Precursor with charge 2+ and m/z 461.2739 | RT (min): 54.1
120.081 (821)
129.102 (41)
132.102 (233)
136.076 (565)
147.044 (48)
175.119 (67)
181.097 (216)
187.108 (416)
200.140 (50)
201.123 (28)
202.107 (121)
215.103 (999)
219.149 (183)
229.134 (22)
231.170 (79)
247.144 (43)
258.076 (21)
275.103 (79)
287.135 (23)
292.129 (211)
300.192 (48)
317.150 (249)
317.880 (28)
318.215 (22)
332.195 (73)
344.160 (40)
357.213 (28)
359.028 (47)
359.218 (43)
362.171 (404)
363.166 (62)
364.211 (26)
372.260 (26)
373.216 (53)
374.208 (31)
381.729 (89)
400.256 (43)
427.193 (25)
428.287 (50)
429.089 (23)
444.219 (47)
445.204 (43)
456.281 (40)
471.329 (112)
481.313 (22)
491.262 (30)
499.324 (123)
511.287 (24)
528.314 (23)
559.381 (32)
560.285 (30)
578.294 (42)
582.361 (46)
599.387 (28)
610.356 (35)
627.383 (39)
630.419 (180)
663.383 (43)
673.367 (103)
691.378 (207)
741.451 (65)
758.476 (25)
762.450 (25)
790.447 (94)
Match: YQAKSLVI (99%)
Modified residues: none; Chemical formula: C43H72N10O12; Precursor error: +0.1 ppm; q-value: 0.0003; Source protein: Peroxisomal sarcosine oxidase (PIPOX, Q9P0Z9); Taxon: Homo sapiens; Neutral mass: 920.533 Da; Order not fixed by the main ion series: none
Peak annotations:
y1	132.10
imm Y	136.08
y2	231.17
b2-17	275.10
b2	292.13
internal-SLV	300.19
b3	363.17
internal-AKSL	400.26
internal-KSLV	428.29
b4	491.26
y5	559.38
b5-18	560.29
b5	578.29
y6	630.42
a6	663.38
b6-18	673.37
b6	691.38
y7-17	741.45
y7	758.48
a7	762.45
b7	790.45

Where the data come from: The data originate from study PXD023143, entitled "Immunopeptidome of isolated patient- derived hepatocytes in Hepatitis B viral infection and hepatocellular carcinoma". The biological source of the sample is Homo sapiens. The sample: extract: HLA-I bound peptides (immunoprecipitation). Sample preparation did not include digestion with a protease. MS instrument: Orbitrap Fusion Lumos | fragmentation: HCD.